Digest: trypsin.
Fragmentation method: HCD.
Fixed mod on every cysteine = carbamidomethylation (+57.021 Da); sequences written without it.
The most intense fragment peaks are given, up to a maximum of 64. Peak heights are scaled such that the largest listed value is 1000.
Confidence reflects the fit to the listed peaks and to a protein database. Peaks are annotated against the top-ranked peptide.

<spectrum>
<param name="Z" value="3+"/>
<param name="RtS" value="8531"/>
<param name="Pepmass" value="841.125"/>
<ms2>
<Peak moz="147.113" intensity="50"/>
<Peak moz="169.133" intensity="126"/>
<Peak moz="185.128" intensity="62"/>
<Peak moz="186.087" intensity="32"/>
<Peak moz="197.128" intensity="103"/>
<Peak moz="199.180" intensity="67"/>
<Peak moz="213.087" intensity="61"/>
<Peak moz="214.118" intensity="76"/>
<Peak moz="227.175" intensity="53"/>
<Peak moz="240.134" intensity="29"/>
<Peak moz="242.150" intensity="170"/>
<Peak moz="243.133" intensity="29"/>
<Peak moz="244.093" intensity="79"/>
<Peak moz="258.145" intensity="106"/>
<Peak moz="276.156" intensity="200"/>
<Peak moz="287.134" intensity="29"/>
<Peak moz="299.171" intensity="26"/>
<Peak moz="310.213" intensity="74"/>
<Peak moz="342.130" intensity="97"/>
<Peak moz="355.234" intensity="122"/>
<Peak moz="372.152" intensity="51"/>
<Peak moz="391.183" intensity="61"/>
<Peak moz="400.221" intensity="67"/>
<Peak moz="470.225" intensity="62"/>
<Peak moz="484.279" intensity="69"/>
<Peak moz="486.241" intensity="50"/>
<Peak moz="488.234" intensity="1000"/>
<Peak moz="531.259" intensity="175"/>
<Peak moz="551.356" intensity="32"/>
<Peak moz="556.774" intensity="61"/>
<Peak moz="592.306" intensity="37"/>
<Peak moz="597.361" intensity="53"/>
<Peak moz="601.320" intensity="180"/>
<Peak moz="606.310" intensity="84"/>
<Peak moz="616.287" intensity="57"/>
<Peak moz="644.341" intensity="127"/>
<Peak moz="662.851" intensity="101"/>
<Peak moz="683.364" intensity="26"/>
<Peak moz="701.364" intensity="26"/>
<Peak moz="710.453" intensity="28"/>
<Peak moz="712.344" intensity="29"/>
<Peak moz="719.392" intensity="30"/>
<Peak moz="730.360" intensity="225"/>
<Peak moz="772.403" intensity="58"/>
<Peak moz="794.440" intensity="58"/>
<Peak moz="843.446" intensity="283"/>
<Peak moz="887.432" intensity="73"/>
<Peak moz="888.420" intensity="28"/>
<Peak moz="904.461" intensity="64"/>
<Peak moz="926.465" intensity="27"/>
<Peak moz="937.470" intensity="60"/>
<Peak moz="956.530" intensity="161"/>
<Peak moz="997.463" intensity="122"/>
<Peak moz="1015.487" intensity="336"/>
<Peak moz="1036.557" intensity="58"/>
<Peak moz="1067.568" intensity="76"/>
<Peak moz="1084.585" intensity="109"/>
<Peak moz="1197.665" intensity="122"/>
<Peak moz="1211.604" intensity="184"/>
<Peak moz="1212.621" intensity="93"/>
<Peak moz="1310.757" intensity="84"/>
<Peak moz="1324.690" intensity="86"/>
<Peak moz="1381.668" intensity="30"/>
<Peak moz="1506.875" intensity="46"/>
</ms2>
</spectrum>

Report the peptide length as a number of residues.
It contains 24 residues.

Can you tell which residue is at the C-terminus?
Lysine (K).

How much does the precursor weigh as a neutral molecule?
2520.353 Da. Working: subtract the proton mass 1.00728 from the m/z, then multiply by 3.

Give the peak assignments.
147.113 y1 +K | 276.156 y2 +E | 391.183 y3 +D | 488.234 y4 +P | 601.320 y5 +I | 730.360 y6 +E | 843.446 y7 +L | 956.530 y8 +L | 1084.585 y9 +Q | 1197.665 y10 +L | 1310.757 y11 +I | 1506.875 y13 +PV | 185.128 b2 +IA | 400.221 b5 +SGA | 531.259 b6 +M | 644.341 b7 +L | 701.364 b8 +G | 772.403 b9 +A | 887.432 b10 +D | 1015.487 b11 +Q | 1211.604 b13 +PV | 1324.690 b14 +I | 258.145 y2-H2O | 470.225 y4-H2O | 712.344 y6-H2O | 1067.568 y9-NH3 | 169.133 int(PV-CO) | 197.128 int(PV) | 199.180 int(IL-CO) | 213.087 int(PD) | 227.175 int(IL) | 242.150 int(LQ) | 243.133 int(LE) | 244.093 int(DQ) | 287.134 int(ASGA) | 310.213 int(PVI) | 342.130 int(PDE) | 355.234 int(ILQ) | 372.152 int(GADQ) | 484.279 int(QLLE) | 551.356 int(PVILQ)

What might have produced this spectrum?
IASGAMLGADQPVILQLLEIPDEK
Confidence: confident, 99%

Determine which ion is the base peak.
Identity of m/z 488.234: y4 - the last 4 residues (PDEK), charge 1+.

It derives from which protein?
Malate dehydrogenase (mdh, P61973, Bdellovibrio bacteriovorus), residues 24 to 47.